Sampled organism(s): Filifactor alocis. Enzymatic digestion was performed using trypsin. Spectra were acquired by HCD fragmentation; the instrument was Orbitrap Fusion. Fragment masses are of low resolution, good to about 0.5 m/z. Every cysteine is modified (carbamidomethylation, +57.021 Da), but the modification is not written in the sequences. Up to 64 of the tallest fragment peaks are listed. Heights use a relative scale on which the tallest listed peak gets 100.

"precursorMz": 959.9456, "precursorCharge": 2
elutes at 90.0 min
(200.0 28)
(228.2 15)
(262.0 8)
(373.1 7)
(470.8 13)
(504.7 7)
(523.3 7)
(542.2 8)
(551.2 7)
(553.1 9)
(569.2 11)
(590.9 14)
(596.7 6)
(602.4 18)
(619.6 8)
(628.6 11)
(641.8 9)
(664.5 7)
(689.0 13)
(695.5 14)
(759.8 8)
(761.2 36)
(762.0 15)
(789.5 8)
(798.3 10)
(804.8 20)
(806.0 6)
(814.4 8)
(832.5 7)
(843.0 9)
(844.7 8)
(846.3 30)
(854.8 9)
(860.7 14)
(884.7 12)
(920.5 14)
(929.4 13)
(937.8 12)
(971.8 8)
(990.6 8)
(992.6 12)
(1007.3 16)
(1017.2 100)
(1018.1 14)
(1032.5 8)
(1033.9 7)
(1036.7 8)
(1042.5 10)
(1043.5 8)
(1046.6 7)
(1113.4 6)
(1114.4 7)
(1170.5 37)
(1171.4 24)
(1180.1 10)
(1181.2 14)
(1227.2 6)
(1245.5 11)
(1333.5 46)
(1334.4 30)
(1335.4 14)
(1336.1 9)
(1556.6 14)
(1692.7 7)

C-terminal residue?
Residue: lysine (K).

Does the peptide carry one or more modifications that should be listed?
No reportable modification.

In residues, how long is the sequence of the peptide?
It has 17 residues.

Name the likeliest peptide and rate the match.
NLGDSVYGAIDNFYQDK 99%

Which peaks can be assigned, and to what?
200.0 -> a2, 228.2 -> b2, 262.0 -> y2, 373.1 -> y3-NH3, 553.1 -> y4, 569.2 -> b6-NH3, 814.4 -> y6, 846.3 -> y15++, 929.4 -> y7, 990.6 -> b10, 1042.5 -> y8, 1043.5 -> y8 isotope, 1113.4 -> y9, 1170.5 -> y10, 1171.4 -> y10 isotope, 1333.5 -> y11, 1334.4 -> y11 isotope

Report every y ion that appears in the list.
y2, y4, y6, y7, y8, y9, y10, y11 and y15.

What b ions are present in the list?
b2 and b10.

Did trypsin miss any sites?
Zero missed sites.

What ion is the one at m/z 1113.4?
m/z 1113.4: y9, the last 9 residues (AIDNFYQDK), charge 1+.